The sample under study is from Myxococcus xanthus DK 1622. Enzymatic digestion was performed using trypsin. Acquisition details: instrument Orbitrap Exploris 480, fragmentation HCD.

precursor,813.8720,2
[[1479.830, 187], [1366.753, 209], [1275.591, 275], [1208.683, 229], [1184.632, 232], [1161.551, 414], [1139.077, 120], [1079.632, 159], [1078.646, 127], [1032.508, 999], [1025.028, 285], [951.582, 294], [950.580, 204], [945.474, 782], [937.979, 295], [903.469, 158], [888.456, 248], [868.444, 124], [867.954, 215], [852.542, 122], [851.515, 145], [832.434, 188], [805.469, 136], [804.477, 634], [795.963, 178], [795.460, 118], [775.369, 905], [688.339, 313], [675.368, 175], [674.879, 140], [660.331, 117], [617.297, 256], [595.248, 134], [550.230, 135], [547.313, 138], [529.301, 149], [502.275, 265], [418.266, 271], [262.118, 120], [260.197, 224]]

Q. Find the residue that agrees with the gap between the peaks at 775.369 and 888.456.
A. The interval measures 113.087 and matches leucine or isoleucine (L/I), residue mass 113.084.

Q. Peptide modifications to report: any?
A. Nope.

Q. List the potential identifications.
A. FGFNESGLSADAQQR (90%)

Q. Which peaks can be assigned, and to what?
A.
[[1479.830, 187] n/a, [1366.753, 209] n/a, [1275.591, 275] y12, [1208.683, 229] n/a, [1184.632, 232] n/a, [1161.551, 414] y11, [1139.077, 120] n/a, [1079.632, 159] n/a, [1078.646, 127] n/a, [1032.508, 999] y10, [1025.028, 285] n/a, [951.582, 294] n/a, [950.580, 204] n/a, [945.474, 782] y9, [937.979, 295] n/a, [903.469, 158] n/a, [888.456, 248] y8, [868.444, 124] n/a, [867.954, 215] n/a, [852.542, 122] n/a, [851.515, 145] n/a, [832.434, 188] n/a, [805.469, 136] n/a, [804.477, 634] n/a, [795.963, 178] n/a, [795.460, 118] n/a, [775.369, 905] y7, [688.339, 313] y6, [675.368, 175] n/a, [674.879, 140] n/a, [660.331, 117] n/a, [617.297, 256] y5, [595.248, 134] b5, [550.230, 135] n/a, [547.313, 138] n/a, [529.301, 149] n/a, [502.275, 265] y4, [418.266, 271] n/a, [262.118, 120] int(FN), [260.197, 224] n/a]

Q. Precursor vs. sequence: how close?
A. Calculation gives m/z 813.8790, hence an error of -8.6 ppm.

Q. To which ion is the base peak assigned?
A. m/z 1032.508 is assigned as y10, that is, the last 10 residues (SGLSADAQQR), charge 1+.